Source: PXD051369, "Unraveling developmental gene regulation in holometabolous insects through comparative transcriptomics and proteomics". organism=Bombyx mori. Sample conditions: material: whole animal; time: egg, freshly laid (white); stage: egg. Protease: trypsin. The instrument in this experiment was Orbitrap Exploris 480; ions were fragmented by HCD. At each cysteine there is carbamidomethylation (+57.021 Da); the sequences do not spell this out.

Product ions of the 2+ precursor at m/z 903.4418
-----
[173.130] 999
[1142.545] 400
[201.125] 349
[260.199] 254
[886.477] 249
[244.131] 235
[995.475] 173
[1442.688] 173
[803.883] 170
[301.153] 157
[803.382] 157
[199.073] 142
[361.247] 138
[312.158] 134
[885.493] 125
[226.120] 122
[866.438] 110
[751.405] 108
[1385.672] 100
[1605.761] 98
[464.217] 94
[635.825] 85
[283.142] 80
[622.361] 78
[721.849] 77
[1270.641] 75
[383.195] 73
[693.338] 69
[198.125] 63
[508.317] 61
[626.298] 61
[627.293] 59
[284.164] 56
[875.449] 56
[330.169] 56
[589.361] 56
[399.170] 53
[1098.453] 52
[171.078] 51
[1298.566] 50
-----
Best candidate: SIYGN[Deamidated]KFEDENFTLK
Confidence in the match: 99%
Modified residues: deamidation on N5
Monoisotopic mass: 1804.8519 Da
Precursor mass error: +9.5 ppm
Share of listed intensity explained: 74%
Cleavages seen: 12 of 14
Neutral mass: 1804.869 Da
Labelled peaks:
173.130: a_2
1142.545: y_9
201.125: b_2
260.199: y_2
244.131: internal N[Deamidated]K
995.475: y_8
1442.688: y_12
803.883: y_13++ isotope
301.153: internal GN[Deamidated]K
803.382: y_13++
361.247: y_3
866.438: y_7
751.405: y_6
1385.672: y_11
1605.761: y_13
464.217: internal YGN[Deamidated]K
635.825: y_10++
622.361: y_5
721.849: y_12++
1270.641: y_10
693.338: y_11++
508.317: y_4
1298.566: b_11